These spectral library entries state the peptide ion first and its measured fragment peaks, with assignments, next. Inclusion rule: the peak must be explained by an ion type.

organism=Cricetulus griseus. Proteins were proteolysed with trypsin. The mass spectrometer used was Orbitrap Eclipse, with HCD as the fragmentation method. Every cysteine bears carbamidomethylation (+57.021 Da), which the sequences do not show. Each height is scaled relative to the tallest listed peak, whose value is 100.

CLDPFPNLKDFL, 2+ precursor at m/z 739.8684
212.103/9 = internal-PN
213.085/6 = internal-DP
217.134/11 = internal-PF-CO
235.107/6 = internal-DF-CO
242.186/4 = internal-LK
245.128/10 = internal-PF
246.126/100 = a2
263.102/4 = internal-DF
274.121/32 = b2
279.170/7 = y2
325.186/11 = internal-PNL
360.155/4 = internal-DPF
371.138/8 = b3-H2O
389.148/66 = b3
453.281/8 = internal-PNLK
486.200/5 = b4
522.293/11 = y4
545.794/3 = y9²⁺
568.309/11 = internal-PNLKD
569.311/12 = internal-PFPNL
605.271/3 = a5
633.270/6 = b5
635.376/5 = y5
715.372/12 = internal-PNLKDF
749.425/3 = y6
828.459/5 = y7-H2O
829.453/7 = y7-NH3
846.471/52 = y7
993.527/7 = y8
1090.590/32 = y9
1200.584/4 = b10
Match probability: 99%

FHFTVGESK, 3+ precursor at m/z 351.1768
110.071/15 = immonium H
120.080/56 = immonium F
129.102/50 = y1-H2O
130.086/22 = y1-NH3
147.112/53 = y1
159.076/12 = internal-GE-CO
187.071/11 = internal-GE
216.134/18 = y2-H2O
234.144/88 = y2
257.140/9 = a2
285.134/75 = b2
345.173/14 = b6²⁺
363.185/9 = y3
402.196/10 = y4-H2O
420.208/100 = y4
432.202/41 = b3
515.239/29 = b4-H2O
519.274/8 = y5
533.248/41 = b4
Match probability: 99%

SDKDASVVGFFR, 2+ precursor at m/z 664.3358
175.070/3 = a2
175.118/9 = y1
203.066/6 = b2
205.097/3 = internal-GF
244.129/11 = internal-DK
295.140/2 = internal-FF
305.159/5 = y2-NH3
313.150/7 = b3-H2O
315.166/3 = internal-KDA
322.186/3 = y2
331.161/6 = b3
359.155/3 = internal-DKD
428.176/14 = b4-H2O
446.187/25 = b4
469.253/5 = y3
489.227/4 = a5
499.215/4 = b5-H2O
517.225/17 = b5
526.276/32 = y4
554.296/3 = y10-H2O²⁺
554.791/4 = y10-NH3²⁺
563.305/45 = y10²⁺
604.253/6 = b6
608.323/2 = y5-NH3
620.816/6 = y11²⁺
625.344/39 = y5
655.327/15 = prec-H2O²⁺
685.315/3 = b7-H2O
703.321/6 = b7
724.411/26 = y6
784.384/4 = b8-H2O
802.388/5 = b8
811.443/64 = y7
882.481/62 = y8
979.495/4 = y9-H2O
980.478/2 = y9-NH3
997.506/100 = y9
1125.597/7 = y10
Match probability: 99%